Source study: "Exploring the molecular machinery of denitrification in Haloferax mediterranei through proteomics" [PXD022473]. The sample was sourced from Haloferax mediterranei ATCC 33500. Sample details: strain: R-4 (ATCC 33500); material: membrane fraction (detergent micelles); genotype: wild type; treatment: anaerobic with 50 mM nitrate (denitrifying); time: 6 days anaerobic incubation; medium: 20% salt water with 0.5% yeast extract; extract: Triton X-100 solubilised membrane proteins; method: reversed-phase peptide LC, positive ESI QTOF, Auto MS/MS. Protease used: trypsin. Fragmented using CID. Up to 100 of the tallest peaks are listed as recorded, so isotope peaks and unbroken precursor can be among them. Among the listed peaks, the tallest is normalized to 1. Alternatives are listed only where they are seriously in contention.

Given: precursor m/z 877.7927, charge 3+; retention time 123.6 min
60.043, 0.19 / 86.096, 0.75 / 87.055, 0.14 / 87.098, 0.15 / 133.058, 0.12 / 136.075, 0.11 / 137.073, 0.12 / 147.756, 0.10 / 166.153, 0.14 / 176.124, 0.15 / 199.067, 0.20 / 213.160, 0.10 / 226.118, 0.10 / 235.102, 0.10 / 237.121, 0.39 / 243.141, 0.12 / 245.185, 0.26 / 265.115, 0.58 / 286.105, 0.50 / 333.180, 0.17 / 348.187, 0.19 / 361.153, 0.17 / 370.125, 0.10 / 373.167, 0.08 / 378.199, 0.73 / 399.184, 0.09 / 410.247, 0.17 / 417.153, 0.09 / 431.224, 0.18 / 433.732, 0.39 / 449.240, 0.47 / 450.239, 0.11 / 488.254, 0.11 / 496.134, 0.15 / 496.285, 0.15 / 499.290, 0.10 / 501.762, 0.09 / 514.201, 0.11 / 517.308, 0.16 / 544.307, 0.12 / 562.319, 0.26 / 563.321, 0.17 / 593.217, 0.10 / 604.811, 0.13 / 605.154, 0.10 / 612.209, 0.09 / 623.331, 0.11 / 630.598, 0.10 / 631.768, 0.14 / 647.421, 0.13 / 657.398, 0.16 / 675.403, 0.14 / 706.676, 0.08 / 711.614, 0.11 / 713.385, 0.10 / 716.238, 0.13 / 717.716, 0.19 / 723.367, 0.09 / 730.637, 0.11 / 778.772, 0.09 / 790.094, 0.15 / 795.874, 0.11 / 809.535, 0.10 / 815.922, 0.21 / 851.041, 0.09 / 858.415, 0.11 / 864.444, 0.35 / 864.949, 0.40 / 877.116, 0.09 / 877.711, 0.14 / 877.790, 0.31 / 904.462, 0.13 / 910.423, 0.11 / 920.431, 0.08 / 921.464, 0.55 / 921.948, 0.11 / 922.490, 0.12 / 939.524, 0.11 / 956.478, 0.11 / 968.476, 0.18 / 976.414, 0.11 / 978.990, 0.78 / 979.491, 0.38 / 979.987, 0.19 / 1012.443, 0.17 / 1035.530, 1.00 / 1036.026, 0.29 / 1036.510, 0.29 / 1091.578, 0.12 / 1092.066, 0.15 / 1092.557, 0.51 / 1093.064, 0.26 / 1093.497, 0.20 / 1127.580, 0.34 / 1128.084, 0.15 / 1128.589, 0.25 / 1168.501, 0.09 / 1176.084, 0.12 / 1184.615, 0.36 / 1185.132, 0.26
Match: TYLALLDNPGSTVAELAEVLDRDR [0.90]
Modifications: none
Calculated monoisotopic mass: 2630.3552 Da
Precursor error: +0.4 ppm
Cleavages seen: 8 of 23
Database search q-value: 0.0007
Source protein: MarR family transcriptional regulator (HFX_2962, I3R8R6)
Residues: 35-58
Organism: Haloferax mediterranei
Residues whose order the peaks leave open: T1-Y2, G10-R24
Fragment assignments:
1035.530	y19++
978.990	y18++
86.096	Imm-L/I
378.199	b3
265.115	b2
921.464	y17++
449.240	b4
864.949	y16++ M+1
237.121	a2
979.491	y18++ M+1
864.444	y16++
1127.580	y21++
877.790	precursor+++
1036.026	y19++ M+1
562.319	b5
1128.589	y21++ M+2
815.922	y15++
348.187	internal YLA
60.043	Imm-S
979.987	y18++ M+2
431.224	b4-H2O
563.321	b5 M+1
657.398	b6-H2O
1128.084	y21++ M+1
87.098	Imm-L/I M+1
675.403	b6
87.055	Imm-N
904.462	b8
544.307	b5-H2O
956.478	y8-NH3
136.075	Imm-Y